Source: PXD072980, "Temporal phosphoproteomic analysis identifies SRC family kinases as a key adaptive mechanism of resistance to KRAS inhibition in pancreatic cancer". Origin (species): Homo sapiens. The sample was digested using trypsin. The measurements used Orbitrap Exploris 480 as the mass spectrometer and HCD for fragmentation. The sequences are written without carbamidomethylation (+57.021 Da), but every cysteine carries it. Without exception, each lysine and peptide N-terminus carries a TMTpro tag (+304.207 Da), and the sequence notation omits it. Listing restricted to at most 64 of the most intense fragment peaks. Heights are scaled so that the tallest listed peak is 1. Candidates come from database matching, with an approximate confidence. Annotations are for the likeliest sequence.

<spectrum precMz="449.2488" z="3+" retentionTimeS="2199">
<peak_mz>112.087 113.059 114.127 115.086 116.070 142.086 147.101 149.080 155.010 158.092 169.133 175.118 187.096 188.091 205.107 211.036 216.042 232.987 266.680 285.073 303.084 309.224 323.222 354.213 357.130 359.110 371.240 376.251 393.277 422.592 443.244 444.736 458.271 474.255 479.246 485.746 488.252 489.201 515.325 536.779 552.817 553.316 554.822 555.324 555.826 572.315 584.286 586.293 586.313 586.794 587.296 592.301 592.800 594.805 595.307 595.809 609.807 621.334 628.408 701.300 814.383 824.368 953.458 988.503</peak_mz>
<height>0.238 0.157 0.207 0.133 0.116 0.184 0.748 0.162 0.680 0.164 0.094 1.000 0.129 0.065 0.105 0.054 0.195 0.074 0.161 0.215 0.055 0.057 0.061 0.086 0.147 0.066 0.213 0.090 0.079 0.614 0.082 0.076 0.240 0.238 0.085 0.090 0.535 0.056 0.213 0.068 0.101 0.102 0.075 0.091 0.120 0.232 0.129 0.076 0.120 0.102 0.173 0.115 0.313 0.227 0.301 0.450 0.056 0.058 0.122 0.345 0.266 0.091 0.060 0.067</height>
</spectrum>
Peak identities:
* 175.118 = y1
* 371.240 = y3
* 458.271 = y4
* 701.300 = y5
* 814.383 = y6
* 485.746 = y7 2+
* 376.251 = b1
* 266.680 = b2 2+
* 323.222 = b3 2+
* 444.736 = b4 2+
* 488.252 = b5 2+
* 536.779 = b6 2+
* 586.313 = b7 2+
* 158.092 = y1-NH3
* 354.213 = y3-NH3
* 953.458 = y7-NH3
* 515.325 = b2-NH3
* 628.408 = b3-NH3
* 479.246 = b5-H2O 2+
* 443.244 = precursor-H2O 3+
* 112.087 = imm. R-NH3
* 216.042 = imm. Y(ph)
Best match: ARIY(+79.97)SPVR, 0.99
Chemical formula: C51[13C]7H98N15[15N]2O17P | Mass error: +0.4 ppm | Explained intensity: 38% | Protein match: Pleckstrin homology domain-containing family A member 6 (PLEKHA6, Q9Y2H5) | Species: Homo sapiens | Neutral mass: 1344.725 Da